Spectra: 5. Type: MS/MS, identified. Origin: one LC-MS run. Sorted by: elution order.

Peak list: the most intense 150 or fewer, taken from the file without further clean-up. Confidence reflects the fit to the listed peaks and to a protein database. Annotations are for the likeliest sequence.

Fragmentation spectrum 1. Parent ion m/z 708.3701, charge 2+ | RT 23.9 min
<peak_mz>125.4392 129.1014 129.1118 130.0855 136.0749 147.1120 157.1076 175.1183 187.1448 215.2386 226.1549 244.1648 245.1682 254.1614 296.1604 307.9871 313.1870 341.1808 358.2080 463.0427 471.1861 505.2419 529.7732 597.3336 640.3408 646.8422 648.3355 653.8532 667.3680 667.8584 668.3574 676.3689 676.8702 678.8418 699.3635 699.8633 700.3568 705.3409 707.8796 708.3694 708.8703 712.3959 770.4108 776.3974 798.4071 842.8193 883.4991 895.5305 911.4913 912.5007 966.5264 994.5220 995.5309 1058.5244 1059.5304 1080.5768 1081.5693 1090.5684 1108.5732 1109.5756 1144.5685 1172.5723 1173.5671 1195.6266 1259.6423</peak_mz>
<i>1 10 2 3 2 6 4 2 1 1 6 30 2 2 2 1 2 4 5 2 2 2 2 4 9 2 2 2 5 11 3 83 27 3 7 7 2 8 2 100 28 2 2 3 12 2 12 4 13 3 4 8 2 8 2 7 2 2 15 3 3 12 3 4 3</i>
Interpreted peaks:
* 129.1014 = y1-H2O
* 129.1118 = a1
* 130.0855 = y1-NH3
* 147.1120 = y1
* 226.1549 = y2-H2O
* 244.1648 = y2
* 245.1682 = y2 isotope
* 254.1614 = b2
* 341.1808 = y3-NH3
* 358.2080 = y3
* 505.2419 = y4
* 529.7732 = b10^2+
* 640.3408 = b6
* 676.3689 = precursor-CH4SO^2+
* 676.8702 = precursor-CH4SO^2+ isotope
* 699.3635 = precursor-H2O^2+
* 699.8633 = precursor-NH3^2+
* 708.3694 = precursor^2+
* 708.8703 = precursor^2+ isotope
* 712.3959 = y7-CH4SO
* 770.4108 = a8
* 776.3974 = y7
* 798.4071 = b8
* 883.4991 = a9
* 911.4913 = b9
* 912.5007 = b9 isotope
* 1058.5244 = b10
* 1059.5304 = b10 isotope
* 1108.5732 = b11-CH4SO
* 1109.5756 = b11-CH4SO isotope
* 1144.5685 = y11-H2O
* 1172.5723 = b11
* 1173.5671 = b11 isotope
* 1195.6266 = y12-CH4SO
* 1259.6423 = y12
Possible identities: {"RPISADSAIM(ox)NPK": 0.99}
Neutral mass: 1414.726 Da; Residues the ladder does not order: I3-D6, S7-A8

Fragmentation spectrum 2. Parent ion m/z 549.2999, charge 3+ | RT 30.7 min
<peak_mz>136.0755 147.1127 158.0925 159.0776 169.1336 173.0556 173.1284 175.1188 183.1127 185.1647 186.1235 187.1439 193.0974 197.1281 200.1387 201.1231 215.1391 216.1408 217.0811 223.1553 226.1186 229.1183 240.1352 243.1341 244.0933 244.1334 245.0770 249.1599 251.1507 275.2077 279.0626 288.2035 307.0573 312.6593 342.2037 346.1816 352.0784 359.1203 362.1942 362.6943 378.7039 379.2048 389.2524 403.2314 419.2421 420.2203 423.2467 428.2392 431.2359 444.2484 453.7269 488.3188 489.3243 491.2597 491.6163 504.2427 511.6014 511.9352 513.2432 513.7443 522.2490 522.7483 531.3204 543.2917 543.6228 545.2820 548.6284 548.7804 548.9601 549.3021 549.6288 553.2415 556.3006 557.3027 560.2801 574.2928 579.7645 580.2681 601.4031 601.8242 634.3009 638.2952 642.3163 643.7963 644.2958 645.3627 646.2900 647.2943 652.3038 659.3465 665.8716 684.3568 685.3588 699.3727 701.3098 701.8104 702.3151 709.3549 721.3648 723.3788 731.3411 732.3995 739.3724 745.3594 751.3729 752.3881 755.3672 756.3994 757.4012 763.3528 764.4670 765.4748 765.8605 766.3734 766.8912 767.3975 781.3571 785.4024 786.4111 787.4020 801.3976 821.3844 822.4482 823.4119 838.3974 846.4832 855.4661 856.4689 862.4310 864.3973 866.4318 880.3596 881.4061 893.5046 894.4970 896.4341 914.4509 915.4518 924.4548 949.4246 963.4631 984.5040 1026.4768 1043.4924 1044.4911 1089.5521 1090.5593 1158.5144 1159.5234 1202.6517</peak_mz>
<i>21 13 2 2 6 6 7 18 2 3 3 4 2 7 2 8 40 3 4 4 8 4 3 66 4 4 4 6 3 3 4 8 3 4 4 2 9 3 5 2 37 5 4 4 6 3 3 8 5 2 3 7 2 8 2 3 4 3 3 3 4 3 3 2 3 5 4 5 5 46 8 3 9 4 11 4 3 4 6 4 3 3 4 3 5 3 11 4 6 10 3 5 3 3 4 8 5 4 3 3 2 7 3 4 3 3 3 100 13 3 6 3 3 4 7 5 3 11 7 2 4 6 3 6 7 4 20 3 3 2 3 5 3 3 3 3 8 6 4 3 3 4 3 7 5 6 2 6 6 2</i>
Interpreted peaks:
* 158.0925 = y1-NH3
* 173.1284 = a2
* 175.1188 = y1
* 183.1127 = b2-H2O
* 201.1231 = b2
* 403.2314 = y3
* 423.2467 = y7^2+
* 444.2484 = b4
* 511.6014 = y13^3+
* 511.9352 = y13^3+ isotope
* 531.3204 = y4
* 543.2917 = precursor-H2O^3+
* 543.6228 = precursor-NH3^3+
* 545.2820 = y9^2+
* 601.8242 = y10^2+
* 645.3627 = y5
* 665.8716 = y11^2+
* 723.3788 = y12^2+
* 732.3995 = y6
* 766.8912 = y13^2+
* 767.3975 = y13^2+ isotope
* 801.3976 = b7
* 984.5040 = b9-NH3
* 1089.5521 = y9
* 1090.5593 = y9 isotope
* 1202.6517 = y10
Possible identities: {"LSDKIDELSNKVER": 0.90}
Neutral mass: 1644.878 Da; Residues the ladder does not order: D6-E7, V12-E13

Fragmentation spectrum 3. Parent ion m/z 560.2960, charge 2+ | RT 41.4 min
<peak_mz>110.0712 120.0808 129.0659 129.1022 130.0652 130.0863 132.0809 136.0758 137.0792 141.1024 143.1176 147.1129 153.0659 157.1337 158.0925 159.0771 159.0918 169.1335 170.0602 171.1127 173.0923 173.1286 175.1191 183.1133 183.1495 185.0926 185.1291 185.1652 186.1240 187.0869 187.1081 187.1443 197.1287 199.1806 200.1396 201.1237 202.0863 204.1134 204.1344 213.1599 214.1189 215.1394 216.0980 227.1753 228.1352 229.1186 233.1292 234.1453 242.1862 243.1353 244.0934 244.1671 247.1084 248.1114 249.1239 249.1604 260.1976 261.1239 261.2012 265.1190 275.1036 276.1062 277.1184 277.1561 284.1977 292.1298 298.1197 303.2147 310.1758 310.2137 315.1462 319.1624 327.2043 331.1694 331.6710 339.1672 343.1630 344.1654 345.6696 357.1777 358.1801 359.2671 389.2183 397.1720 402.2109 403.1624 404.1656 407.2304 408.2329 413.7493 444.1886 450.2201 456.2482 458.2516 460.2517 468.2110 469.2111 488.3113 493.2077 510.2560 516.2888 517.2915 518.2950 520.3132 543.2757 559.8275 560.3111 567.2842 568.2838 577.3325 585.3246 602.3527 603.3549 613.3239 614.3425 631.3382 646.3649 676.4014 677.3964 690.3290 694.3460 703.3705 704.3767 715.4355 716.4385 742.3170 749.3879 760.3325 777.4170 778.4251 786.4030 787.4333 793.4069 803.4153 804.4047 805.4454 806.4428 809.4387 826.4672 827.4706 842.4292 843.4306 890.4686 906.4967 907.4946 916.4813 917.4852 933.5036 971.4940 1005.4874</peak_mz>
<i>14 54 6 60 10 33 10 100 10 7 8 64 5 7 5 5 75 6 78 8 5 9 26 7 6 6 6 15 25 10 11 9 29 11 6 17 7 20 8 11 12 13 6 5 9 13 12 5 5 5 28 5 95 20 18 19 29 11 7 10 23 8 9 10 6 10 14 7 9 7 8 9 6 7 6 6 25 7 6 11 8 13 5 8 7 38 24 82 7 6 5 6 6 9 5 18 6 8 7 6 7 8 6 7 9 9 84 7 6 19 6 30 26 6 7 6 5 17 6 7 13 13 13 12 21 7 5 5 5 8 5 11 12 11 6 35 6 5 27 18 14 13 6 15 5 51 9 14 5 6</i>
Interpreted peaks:
* 129.1022 = y1-H2O
* 130.0863 = y1-NH3
* 136.0758 = imm. Y
* 137.0792 = imm. Y isotope
* 147.1129 = y1
* 159.0918 = imm. W
* 298.1197 = b2-NH3
* 310.1758 = y2
* 315.1462 = b2
* 339.1672 = int. QEV-H2O
* 357.1777 = int. QEV
* 389.2183 = y3-H2O
* 407.2304 = y3
* 408.2329 = y3 isotope
* 444.1886 = b3
* 458.2516 = y8-H2O^2+
* 520.3132 = y4
* 577.3325 = y5
* 676.4014 = y6
* 787.4333 = y7-H2O
* 805.4454 = y7
* 806.4428 = y7 isotope
* 916.4813 = y8-NH3
* 917.4852 = y8-NH3 isotope
* 933.5036 = y8
Possible identities: {"WQEVGLPYK": 0.99}
Neutral mass: 1118.577 Da; Residues the ladder does not order: none

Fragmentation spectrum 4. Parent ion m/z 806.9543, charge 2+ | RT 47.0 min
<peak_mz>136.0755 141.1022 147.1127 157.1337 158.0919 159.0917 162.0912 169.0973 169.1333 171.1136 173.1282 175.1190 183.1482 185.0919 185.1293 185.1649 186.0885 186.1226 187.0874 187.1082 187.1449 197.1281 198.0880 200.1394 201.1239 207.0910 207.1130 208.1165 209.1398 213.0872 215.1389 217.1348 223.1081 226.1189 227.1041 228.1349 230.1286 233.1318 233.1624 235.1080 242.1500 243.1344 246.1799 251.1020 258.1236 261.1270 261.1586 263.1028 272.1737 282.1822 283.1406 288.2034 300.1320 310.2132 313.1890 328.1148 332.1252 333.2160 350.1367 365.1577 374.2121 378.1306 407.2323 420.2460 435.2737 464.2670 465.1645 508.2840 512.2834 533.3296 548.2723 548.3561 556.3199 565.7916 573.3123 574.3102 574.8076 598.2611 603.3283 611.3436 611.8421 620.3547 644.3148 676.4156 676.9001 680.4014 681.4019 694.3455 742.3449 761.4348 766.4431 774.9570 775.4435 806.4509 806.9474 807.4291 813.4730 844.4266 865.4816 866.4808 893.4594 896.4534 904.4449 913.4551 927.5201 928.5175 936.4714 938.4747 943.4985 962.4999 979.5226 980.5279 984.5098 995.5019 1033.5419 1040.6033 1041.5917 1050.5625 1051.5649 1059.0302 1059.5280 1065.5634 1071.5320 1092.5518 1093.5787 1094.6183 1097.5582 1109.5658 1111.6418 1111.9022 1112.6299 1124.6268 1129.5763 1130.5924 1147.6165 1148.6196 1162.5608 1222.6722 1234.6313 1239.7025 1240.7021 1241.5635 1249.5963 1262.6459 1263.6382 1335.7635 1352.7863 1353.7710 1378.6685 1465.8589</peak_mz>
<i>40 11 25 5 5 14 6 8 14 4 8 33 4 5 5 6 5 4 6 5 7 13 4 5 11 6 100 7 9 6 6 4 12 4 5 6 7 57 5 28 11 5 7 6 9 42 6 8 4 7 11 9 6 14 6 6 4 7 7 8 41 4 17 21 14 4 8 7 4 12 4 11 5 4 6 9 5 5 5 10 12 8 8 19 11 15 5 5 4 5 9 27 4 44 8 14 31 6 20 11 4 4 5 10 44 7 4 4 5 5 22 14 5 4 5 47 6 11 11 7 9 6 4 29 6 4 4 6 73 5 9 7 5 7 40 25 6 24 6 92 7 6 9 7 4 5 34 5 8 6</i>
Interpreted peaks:
* 157.1337 = int. AL-CO
* 158.0919 = y1-NH3
* 175.1190 = y1
* 185.1293 = int. AL
* 197.1281 = b2-CH4SO
* 200.1394 = int. LN-CO
* 228.1349 = int. LN
* 233.1318 = a2
* 242.1500 = int. IQ
* 261.1270 = b2
* 261.1586 = int. LF
* 288.2034 = y2
* 310.2132 = b3-CH4SO
* 313.1890 = int. IQA
* 374.2121 = b3
* 435.2737 = y3
* 464.2670 = y7^2+
* 548.3561 = y4
* 556.3199 = y9^2+
* 573.3123 = b5
* 611.8421 = y10-NH3^2+
* 620.3547 = y10^2+
* 676.4156 = y5
* 676.9001 = y11^2+
* 774.9570 = precursor-CH4SO^2+
* 813.4730 = y6
* 927.5201 = y7
* 928.5175 = y7 isotope
* 1040.6033 = y8
* 1065.5634 = b9
* 1094.6183 = y9-NH3
* 1111.6418 = y9
* 1222.6722 = y10-NH3
* 1239.7025 = y10
* 1240.7021 = y10 isotope
* 1335.7635 = y11-NH3
* 1352.7863 = y11
* 1465.8589 = y12
Possible identities: {"M(ox)LIQALNHQLFIR": 0.99}
Neutral mass: 1611.894 Da; Residues the ladder does not order: none

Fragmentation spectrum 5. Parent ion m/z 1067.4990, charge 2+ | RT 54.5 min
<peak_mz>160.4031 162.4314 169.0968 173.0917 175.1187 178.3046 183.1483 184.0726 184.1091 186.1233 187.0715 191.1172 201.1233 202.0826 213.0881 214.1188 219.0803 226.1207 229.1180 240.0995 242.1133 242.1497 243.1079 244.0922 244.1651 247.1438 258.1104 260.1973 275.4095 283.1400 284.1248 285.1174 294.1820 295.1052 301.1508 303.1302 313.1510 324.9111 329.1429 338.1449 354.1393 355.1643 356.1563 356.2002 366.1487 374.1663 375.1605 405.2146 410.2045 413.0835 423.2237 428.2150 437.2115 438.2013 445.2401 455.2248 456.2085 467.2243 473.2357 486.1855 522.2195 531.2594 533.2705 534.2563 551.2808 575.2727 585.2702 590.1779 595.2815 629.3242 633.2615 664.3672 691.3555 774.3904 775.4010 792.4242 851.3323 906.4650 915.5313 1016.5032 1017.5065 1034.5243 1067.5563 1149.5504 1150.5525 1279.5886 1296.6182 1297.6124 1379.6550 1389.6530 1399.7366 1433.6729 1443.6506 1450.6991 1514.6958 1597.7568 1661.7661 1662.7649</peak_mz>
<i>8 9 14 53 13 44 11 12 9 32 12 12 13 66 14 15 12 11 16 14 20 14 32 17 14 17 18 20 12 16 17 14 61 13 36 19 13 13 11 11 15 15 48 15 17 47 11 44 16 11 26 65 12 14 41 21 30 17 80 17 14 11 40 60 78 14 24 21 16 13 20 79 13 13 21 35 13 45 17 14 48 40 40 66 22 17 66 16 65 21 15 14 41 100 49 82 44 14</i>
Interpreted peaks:
* 173.0917 = b2
* 184.0726 = int. SN-H2O
* 186.1233 = int. NV-CO
* 202.0826 = int. SN
* 214.1188 = int. NV
* 219.0803 = int. AM(ox)
* 240.0995 = int. QE-H2O
* 242.1133 = b3-H2O
* 242.1497 = int. QI
* 243.1079 = int. QN
* 244.0922 = int. DQ
* 247.1438 = int. VF
* 258.1104 = int. QE
* 283.1400 = int. SNV-H2O
* 285.1174 = int. TSN-H2O
* 294.1820 = y2
* 301.1508 = int. SNV
* 303.1302 = int. TSN
* 356.1563 = b4-H2O
* 366.1487 = int. FAM(ox)
* 374.1663 = b4
* 405.2146 = y3-H2O
* 423.2237 = y3
* 445.2401 = a5
* 455.2248 = b5-H2O
* 456.2085 = b5-NH3
* 473.2357 = b5
* 533.2705 = y4-H2O
* 534.2563 = y4-NH3
* 551.2808 = y4
* 575.2727 = y9^2+
* 664.3672 = y5
* 775.4010 = y6-NH3
* 792.4242 = y6
* 906.4650 = y7
* 1017.5065 = y8-NH3
* 1034.5243 = y8
* 1149.5504 = y9
* 1150.5525 = y9 isotope
* 1279.5886 = y10-NH3
* 1296.6182 = y10
* 1297.6124 = y10 isotope
* 1379.6550 = y11-CH4SO
* 1443.6506 = y11
* 1450.6991 = y12-CH4SO
* 1514.6958 = y12
* 1597.7568 = y13-CH4SO
* 1661.7661 = y13
* 1662.7649 = y13 isotope
Possible identities: {"ATSNVFAM(ox)FDQNQIQEFK": 0.99}
Neutral mass: 2132.983 Da; Residues the ladder does not order: A1-T2, S3-N4, F17-K18

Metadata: Recorded for this sample: organism: Meandrina meandrites; material: coral nubbin (tissue with skeleton). The peptides come from proteins digested with trypsin. Note that the instrument was Orbitrap Fusion Lumos.